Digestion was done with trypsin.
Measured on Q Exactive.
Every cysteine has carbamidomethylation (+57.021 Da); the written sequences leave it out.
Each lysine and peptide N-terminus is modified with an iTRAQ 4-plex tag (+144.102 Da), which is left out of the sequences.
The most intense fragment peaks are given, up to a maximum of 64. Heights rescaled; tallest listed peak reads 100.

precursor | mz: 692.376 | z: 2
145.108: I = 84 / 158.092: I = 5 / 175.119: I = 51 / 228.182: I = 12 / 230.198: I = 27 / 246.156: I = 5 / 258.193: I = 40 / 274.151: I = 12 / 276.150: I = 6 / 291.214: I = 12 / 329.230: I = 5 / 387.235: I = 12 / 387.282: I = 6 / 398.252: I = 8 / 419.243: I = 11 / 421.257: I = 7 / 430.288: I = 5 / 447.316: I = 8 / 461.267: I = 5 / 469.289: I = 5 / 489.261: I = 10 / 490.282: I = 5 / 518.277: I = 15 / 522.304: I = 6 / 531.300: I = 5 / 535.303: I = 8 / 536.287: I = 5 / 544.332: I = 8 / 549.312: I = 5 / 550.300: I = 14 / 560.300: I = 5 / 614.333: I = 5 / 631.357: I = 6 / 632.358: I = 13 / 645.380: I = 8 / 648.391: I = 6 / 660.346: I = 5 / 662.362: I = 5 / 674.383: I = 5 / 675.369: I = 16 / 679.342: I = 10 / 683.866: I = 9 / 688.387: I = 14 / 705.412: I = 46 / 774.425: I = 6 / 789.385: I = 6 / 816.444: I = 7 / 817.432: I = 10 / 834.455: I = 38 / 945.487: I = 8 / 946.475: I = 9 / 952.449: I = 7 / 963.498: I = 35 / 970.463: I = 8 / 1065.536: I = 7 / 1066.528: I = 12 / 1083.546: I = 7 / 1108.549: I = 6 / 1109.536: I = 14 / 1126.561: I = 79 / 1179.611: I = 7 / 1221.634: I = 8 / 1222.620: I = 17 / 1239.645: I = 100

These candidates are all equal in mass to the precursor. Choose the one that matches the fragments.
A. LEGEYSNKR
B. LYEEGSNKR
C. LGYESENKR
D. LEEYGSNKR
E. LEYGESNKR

Option B: LYEEGSNKR. The b and y ion matches total 6 for A, 11 for B, 4 for C, 8 for D and 8 for E.

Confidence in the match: 0.99
Peak assignments: 145.108: tag ion, 158.092: y1-17, 175.119: y1, 230.198: a1, 258.193: b1, 421.257: b2, 430.288: y2-17, 447.316: y2, 522.304: a3, 531.300: GSNK internal, 544.332: y3-17, 550.300: b3, 648.391: y4, 679.342: b4, 683.866: p-17^2, 688.387: y5-17, 705.412: y5, 816.444: y6-18, 817.432: y6-17, 834.455: y6, 945.487: y7-18, 946.475: y7-17, 963.498: y7, 1108.549: y8-18, 1109.536: y8-17, 1126.561: y8